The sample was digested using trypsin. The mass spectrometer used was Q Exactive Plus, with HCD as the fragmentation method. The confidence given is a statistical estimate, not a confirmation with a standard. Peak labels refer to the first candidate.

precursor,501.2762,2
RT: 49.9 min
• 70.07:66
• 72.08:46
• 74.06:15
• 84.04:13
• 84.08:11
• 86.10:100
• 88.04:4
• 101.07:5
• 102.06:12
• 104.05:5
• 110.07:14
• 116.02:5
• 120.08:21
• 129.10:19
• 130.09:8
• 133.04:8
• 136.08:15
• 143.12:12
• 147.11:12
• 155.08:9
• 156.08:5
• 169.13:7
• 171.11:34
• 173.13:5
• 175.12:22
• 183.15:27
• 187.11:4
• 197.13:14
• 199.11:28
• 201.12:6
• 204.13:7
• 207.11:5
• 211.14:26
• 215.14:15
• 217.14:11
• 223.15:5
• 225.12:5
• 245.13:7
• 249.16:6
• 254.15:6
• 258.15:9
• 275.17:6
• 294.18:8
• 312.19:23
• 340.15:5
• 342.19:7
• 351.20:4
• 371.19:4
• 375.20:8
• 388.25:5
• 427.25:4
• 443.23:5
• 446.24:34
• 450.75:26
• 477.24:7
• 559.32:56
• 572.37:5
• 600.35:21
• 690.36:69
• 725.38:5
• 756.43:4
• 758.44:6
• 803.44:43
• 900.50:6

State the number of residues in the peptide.
The peptide is 9 residues long.

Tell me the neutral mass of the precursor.
1000.538 Da, obtained as 2 × (m/z − 1.00728).

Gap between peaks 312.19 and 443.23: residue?
Gap 131.04: methionine (M), residue mass 131.04.

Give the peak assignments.
Imm-P (70.07) | a(1) (74.06) | Imm-E-H2O (84.04) | Imm-L/I (86.10) | Imm-E (102.06) | Imm-M (104.05) | a(2) (171.11) | y(1) (175.12) | int. PL-CO (183.15) | b(2) (199.11) | int. PL (211.14) | int. LM-CO (217.14) | int. LM (245.13) | b(3)-H2O (294.18) | b(3) (312.19) | int. PLM (342.19) | y(3) (375.20) | b(4) (443.23) | y(4) (446.24) | y(8)++ (450.75) | y(5) (559.32) | y(6) (690.36) | y(7) (803.44) | y(8) (900.50)

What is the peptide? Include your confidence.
{"TPLMLAAER": "99%"}